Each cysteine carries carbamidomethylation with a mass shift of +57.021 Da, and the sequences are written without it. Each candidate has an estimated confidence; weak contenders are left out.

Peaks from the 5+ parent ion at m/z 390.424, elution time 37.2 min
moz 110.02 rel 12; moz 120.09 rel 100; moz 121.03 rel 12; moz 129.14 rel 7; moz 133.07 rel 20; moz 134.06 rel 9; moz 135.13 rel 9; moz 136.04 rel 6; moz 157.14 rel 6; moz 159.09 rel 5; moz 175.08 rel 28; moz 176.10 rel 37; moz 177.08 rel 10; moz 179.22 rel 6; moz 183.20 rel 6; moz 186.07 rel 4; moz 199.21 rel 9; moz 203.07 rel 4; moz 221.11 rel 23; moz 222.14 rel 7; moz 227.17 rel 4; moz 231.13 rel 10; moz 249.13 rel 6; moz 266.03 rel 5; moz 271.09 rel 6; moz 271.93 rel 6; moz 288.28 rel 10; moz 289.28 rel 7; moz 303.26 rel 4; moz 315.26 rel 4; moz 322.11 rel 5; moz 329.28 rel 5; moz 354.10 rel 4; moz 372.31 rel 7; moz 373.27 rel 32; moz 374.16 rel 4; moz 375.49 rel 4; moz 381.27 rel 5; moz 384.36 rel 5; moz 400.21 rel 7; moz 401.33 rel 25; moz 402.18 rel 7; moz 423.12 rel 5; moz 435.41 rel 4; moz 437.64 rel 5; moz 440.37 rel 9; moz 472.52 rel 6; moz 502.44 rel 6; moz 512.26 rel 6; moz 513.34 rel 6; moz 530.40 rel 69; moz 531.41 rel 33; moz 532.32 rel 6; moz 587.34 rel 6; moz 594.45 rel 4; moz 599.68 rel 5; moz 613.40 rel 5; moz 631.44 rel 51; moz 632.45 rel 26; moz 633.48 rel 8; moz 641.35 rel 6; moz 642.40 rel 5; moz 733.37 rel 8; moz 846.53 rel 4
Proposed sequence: IIQPDALHDALLAHHKR
How sure: 99%
Monoisotopic mass: 1947.0803 Da
Bond coverage: 6 of 16
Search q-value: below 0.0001
Protein: CLU central domain-containing protein (TGME49_298010, S8FEI7)
Residues: 1857-1873
Order not fixed by the main ion series: Q3-D9, A10-L11, L12-H14
Peak assignments:
m/z 175.08: y1
m/z 303.26: y2
m/z 440.37: y3
m/z 221.11: y3 2+
m/z 227.17: b2
m/z 502.44: b9 2+
m/z 594.45: b11 2+
m/z 157.14: y1-H2O
m/z 733.37: b7-H2O
m/z 199.21: a2
m/z 110.02: H immonium

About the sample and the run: The sample derives from Toxoplasma gondii. The peptides come from proteins digested with trypsin. The instrument in this experiment was Orbitrap Eclipse. Fragments were measured at unit resolution, so match them within 0.5 m/z.